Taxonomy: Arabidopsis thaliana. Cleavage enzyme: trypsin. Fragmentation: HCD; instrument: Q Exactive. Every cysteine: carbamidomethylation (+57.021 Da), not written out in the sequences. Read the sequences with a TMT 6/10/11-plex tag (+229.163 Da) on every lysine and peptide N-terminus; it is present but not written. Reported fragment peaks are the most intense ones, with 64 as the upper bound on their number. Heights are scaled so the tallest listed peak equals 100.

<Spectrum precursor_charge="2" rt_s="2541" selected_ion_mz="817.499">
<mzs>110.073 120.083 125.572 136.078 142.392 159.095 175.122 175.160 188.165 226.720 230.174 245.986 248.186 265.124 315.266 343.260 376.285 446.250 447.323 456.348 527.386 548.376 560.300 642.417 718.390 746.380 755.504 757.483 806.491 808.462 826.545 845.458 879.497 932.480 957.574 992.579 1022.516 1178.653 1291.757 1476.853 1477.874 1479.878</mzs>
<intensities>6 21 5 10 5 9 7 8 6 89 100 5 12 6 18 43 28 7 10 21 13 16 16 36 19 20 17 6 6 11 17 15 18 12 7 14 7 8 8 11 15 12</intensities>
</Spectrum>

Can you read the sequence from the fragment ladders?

The precursor, m/z 817.499 with charge state 2+, has neutral mass 1632.983 Da.

The y ions, taken from the C-terminus, build up from water plus a proton (19.018):
y1 376.285: +357.267 = K(+229.16)
y2 447.323: +71.038 = A
y3 548.376: +101.053 = T
y5 808.462: +260.086 = tentatively E + M, order unknown
y6 879.497: +71.035 = A
y7 992.579: +113.082 = L/I
y? 1178.653: +186.074 = tentatively W, or A + D, or E + G, order unknown
Between the last y ion and the whole peptide (MH+): 455.34 = tentatively L/I + L/I, after taking off the terminal +229.16

b-ion series, N-terminus onward, starting at 1.007 (a proton):
b1 343.260: +342.253 = L/I with the terminal +229.16
b2 456.348: +113.088 = L/I
b3 527.386: +71.038 = A
b4 642.417: +115.031 = D
b5 755.504: +113.087 = L/I
b6 826.545: +71.041 = A
b7 957.574: +131.029 = M

The complement of y 548.376 lies 129.05 from b 957.574: E

The peptide comes out as LLADLAMETAK, calculated mass 1632.953 Da. The ladders do not distinguish L from I.

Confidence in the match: very strong
Ions assigned: 230.174 (intact tag) | 343.260 (b1) | 642.417 (b4) | 376.285 (y1) | 456.348 (b2) | 315.266 (a1) | 879.497 (y6) | 755.504 (b5) | 826.545 (b6) | 548.376 (y3) | 992.579 (y7) | 527.386 (b3) | 808.462 (y5) | 447.323 (y2) | 1291.757 (y10) | 1178.653 (y9) | 957.574 (b7)